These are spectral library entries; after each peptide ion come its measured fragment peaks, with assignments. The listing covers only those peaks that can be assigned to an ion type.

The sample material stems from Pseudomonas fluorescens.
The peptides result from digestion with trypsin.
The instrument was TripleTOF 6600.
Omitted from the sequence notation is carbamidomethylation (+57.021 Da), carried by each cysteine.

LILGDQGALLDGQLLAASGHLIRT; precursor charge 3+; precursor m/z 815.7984
  [86.097, 191] "Imm-L/I"
  [199.182, 171] "a2"
  [227.178, 142] "b2"
  [276.164, 17] "y2"
  [340.259, 11] "b3"
  [389.251, 11] "y3"
  [414.201, 18] "internal LGDQ"
  [502.340, 12] "y4"
  [512.306, 19] "b5"
  [622.351, 20] "b6-H2O"
  [639.388, 19] "y5"
  [640.359, 87] "b6"
  [696.414, 47] "y6"
  [750.420, 17] "b8-H2O"
  [768.420, 103] "b8"
  [782.946, 38] "y15 2+"
  [783.448, 219] "y7"
  [854.483, 179] "y8"
  [881.498, 34] "b9"
  [908.479, 12] "y9-NH3"
  [925.521, 456] "y9"
  [959.033, 24] "y19-NH3 2+"
  [967.547, 34] "y19 2+"
  [994.580, 13] "b10"
  [1038.607, 268] "y10"
  [1151.688, 97] "y11"
  [1294.708, 46] "b13"
  [1336.776, 169] "y13"
  [1407.784, 12] "b14"
  [1434.777, 12] "y14-NH3"
  [1451.802, 207] "y14"
  [1564.882, 68] "y15"
  [1677.961, 58] "y16"
  [1749.004, 27] "y17"
  [1806.031, 249] "y18"
  [2049.094, 25] "y20"
  [2106.122, 465] "y21"
  [2219.219, 646] "y22"
  [2445.385, 1000] "p"
Reliability: secure

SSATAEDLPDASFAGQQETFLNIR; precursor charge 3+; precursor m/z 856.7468
  [86.097, 78] "Imm-L/I"
  [101.071, 41] "Imm-Q"
  [120.082, 154] "Imm-F"
  [175.118, 58] "y1"
  [213.087, 33] "internal PD"
  [284.125, 52] "internal PDA"
  [288.204, 33] "y2"
  [347.158, 51] "b4"
  [402.245, 182] "y3"
  [418.197, 34] "b5"
  [515.330, 228] "y4"
  [547.235, 58] "b6"
  [589.264, 41] "internal PDASFA"
  [644.255, 61] "b7-H2O"
  [662.262, 176] "b7"
  [662.397, 338] "y5"
  [747.348, 36] "a8"
  [757.336, 356] "b8-H2O"
  [763.445, 805] "y6"
  [775.344, 725] "b8"
  [892.487, 908] "y7"
  [1002.537, 37] "y8-H2O"
  [1003.517, 116] "y8-NH3"
  [1020.544, 881] "y8"
  [1058.462, 119] "b11"
  [1127.478, 133] "b12-H2O"
  [1145.500, 125] "b12"
  [1148.610, 163] "y9"
  [1188.598, 97] "y10-NH3"
  [1205.620, 834] "y10"
  [1259.646, 37] "y11-NH3"
  [1276.668, 267] "y11"
  [1292.557, 47] "b13"
  [1363.603, 75] "b14"
  [1423.735, 78] "y12"
  [1510.746, 59] "y13"
  [1548.692, 39] "b16"
  [1581.818, 32] "y14"
  [1793.881, 1000] "y16"
  [1906.969, 62] "y17"
Reliability: secure

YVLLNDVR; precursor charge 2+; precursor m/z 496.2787
  [86.097, 21] "Imm-L/I"
  [136.075, 68] "Imm-Y"
  [175.121, 18] "y1"
  [235.144, 134] "a2"
  [263.142, 111] "b2"
  [274.187, 42] "y2"
  [376.224, 18] "b3"
  [503.254, 69] "y4"
  [616.343, 219] "y5"
  [729.424, 1000] "y6"
  [828.494, 39] "y7"
Reliability: secure

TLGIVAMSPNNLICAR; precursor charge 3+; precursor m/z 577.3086
  [86.096, 119] "Imm-L/I"
  [187.144, 82] "a2"
  [215.141, 29] "b2"
  [406.184, 60] "y3"
  [484.310, 12] "b5"
  [502.246, 24] "y4-NH3"
  [519.268, 274] "y4"
  [522.771, 16] "y9 2+"
  [537.337, 22] "b6-H2O"
  [632.356, 54] "y5"
  [686.386, 48] "b7"
  [746.400, 39] "y6"
  [755.418, 16] "b8-H2O"
  [860.432, 24] "y7"
  [940.472, 36] "y8-NH3"
  [957.492, 96] "y8"
  [984.523, 15] "b10"
  [1044.532, 58] "y9"
  [1081.539, 13] "b11-NH3"
  [1098.558, 33] "b11"
  [1175.555, 19] "y10"
  [1211.629, 16] "b12"
  [1229.587, 32] "y11-NH3"
  [1246.593, 21] "y11"
  [1345.668, 15] "y12"
  [1729.905, 1000] "p"
Reliability: secure